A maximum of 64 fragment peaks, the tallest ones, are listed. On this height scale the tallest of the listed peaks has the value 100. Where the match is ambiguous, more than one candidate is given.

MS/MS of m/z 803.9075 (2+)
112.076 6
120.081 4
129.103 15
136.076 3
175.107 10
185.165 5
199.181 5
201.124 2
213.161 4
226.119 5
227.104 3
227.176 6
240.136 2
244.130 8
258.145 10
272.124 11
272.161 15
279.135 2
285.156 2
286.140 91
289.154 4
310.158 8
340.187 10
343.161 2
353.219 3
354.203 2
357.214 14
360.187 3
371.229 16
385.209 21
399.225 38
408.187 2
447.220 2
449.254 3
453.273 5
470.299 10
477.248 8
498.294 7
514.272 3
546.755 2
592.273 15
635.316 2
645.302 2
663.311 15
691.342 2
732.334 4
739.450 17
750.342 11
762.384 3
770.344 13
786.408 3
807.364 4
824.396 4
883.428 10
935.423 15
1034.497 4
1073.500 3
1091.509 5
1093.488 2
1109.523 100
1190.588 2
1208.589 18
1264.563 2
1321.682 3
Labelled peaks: -
Suggested sequence: unassigned

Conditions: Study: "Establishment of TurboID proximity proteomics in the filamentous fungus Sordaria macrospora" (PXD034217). The sample was obtained from Sordaria macrospora. Sample details: material: mycelium; medium: Sordaria Westergaard's medium with 50 nM biotin and 40 mg/L arginine; time: 4 days growth; treatment: biotin boost 10 µM, 30 min; extract: biotin affinity purification (Strep-Tactin). Cleavage enzyme: trypsin. Instrument used: Q Exactive HF. Multiply charged fragments may be listed at their singly charged m/z, since the data were charge-deconvoluted.